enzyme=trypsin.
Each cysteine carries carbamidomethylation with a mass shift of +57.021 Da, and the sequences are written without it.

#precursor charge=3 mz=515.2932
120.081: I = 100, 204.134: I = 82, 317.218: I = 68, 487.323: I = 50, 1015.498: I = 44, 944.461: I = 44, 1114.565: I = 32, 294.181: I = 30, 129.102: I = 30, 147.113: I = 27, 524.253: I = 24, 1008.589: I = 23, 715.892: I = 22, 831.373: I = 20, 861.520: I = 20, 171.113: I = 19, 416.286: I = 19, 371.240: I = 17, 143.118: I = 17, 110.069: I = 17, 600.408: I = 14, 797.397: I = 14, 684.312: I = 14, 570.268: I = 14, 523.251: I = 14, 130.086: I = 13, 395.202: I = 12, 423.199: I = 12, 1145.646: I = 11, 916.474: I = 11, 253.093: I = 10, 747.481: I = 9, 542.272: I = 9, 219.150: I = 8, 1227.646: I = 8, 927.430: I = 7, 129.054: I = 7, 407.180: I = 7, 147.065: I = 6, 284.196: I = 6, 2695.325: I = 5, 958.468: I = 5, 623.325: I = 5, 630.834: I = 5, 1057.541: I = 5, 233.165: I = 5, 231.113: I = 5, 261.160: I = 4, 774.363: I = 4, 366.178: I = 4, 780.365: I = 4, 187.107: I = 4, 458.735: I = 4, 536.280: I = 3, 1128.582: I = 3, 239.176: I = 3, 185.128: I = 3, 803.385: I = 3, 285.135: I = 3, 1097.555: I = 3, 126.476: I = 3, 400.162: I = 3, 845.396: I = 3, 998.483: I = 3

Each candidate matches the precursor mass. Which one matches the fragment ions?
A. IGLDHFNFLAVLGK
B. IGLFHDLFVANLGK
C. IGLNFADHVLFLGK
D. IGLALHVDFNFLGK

A

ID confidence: 0.99
Peak labels: imm. H 110.069, imm. F 120.081, y1-H2O 129.102, y1-NH3 130.086, a2 143.118, y1 147.113, b2 171.113, internal-LA 185.128, y2-NH3 187.107, y2 204.134, internal-FL-CO 233.165, internal-DH 253.093, internal-FL 261.160, b3 284.196, internal-HF 285.135, y3 317.218, internal-LDH 366.178, internal-DHF 400.162, y4 416.286, internal-GLDH 423.199, y5 487.323, b5 536.280, y6 600.408, y11^2 630.834, y13^2 715.892, y7 747.481, b7-NH3 780.365, b7 797.397, y8 861.520, b8-NH3 927.430, b8 944.461, y9 1008.589, b9 1057.541, b10 1128.582, y10 1145.646, b11 1227.646